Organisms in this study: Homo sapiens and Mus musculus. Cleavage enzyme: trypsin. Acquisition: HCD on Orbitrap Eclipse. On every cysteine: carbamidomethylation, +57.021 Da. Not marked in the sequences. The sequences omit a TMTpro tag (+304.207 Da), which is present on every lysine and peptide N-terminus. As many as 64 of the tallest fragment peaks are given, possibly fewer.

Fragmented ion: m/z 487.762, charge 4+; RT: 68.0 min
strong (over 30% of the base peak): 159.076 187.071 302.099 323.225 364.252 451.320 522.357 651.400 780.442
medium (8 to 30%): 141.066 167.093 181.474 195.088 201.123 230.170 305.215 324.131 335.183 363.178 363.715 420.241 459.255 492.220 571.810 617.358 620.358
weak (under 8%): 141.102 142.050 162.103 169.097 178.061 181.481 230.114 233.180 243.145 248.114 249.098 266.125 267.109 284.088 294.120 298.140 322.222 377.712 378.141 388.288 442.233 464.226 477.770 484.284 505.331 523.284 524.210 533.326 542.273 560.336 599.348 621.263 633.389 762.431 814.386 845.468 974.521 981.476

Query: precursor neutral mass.
Neutral mass = 4 × (m/z − 1.00728) = 1947.019 Da.

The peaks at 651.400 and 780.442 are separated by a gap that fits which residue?
Subtraction gives 129.042, which matches the residue mass of glutamate (E) (129.043).

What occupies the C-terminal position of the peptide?
K (lysine).

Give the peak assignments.
451.320 -> y1 +K | 522.357 -> y2 +A | 651.400 -> y3 +E | 780.442 -> y4 +E | 459.255 -> y5 2+ +H | 523.284 -> y7 2+ +AG | 571.810 -> y8 2+ +P | 420.241 -> b1 +D | 974.521 -> b7 | 505.331 -> y2-NH3 | 633.389 -> y3-H2O | 762.431 -> y4-H2O | 266.125 -> AGH internal | 324.131 -> GHE internal | 363.178 -> PAGH internal | 492.220 -> PAGHE internal | 621.263 -> PAGHEE internal | 305.215 -> tag ion

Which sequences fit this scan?
DADLSPAGHEEAK (99%)

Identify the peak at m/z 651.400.
The peak at m/z 651.400 belongs to y3, i.e. the last 3 residues (EAK), charge 1+.

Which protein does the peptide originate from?
Probable phosphoglycerate mutase 4 (PGAM4, Q8N0Y7, Homo sapiens), residues 27 to 39; number of other genes with the same peptide: 2.

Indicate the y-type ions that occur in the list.
y1, y2, y3, y4, y5, y7 and y8.